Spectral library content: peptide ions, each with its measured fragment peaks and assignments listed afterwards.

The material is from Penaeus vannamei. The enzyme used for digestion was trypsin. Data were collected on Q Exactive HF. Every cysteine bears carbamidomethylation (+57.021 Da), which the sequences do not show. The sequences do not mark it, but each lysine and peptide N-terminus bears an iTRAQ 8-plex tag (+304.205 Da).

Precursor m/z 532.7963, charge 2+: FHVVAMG
104.053,8.2% "Imm-M"
109.076,4.7%
110.072,46.5% "Imm-H"
136.075,7.5%
136.087,10.0%
139.087,4.6%
141.093,8.6%
143.101,4.8%
145.100,8.8%
147.056,5.9%
147.111,5.5%
156.077,5.2%
157.097,5.1%
158.080,8.2%
159.091,10.0%
159.104,6.8%
160.088,14.2%
161.110,3.8%
163.097,7.0%
163.111,12.1%
167.056,4.3%
175.092,5.5%
175.119,13.1%
188.147,4.0%
201.182,10.8%
203.085,4.3%
203.184,7.5%
207.080,8.3% "y2"
216.098,5.0%
219.193,8.7%
221.084,4.9%
221.194,6.4%
225.043,8.6%
233.172,5.8%
239.095,12.9%
249.171,7.5%
253.078,6.3%
271.147,17.5%
273.150,9.4%
281.174,10.2%
294.669,5.1%
295.172,100.0%
299.062,5.9%
305.209,10.9% "cleaved tag"
317.171,8.1%
319.190,6.2%
330.709,7.3%
344.706,57.9%
375.175,14.9%
380.244,6.5%
394.241,26.0% "b4++"
404.274,3.8%
418.292,18.7%
419.243,4.7%
420.236,8.5%
429.759,14.0% "b5++"
451.318,10.0%
452.277,37.2% "b1"
561.351,4.5%
589.337,36.2% "b2"
688.405,6.3% "b3"
745.455,4.3%
787.471,13.0% "b4"
900.551,4.4%
Confidence: 90%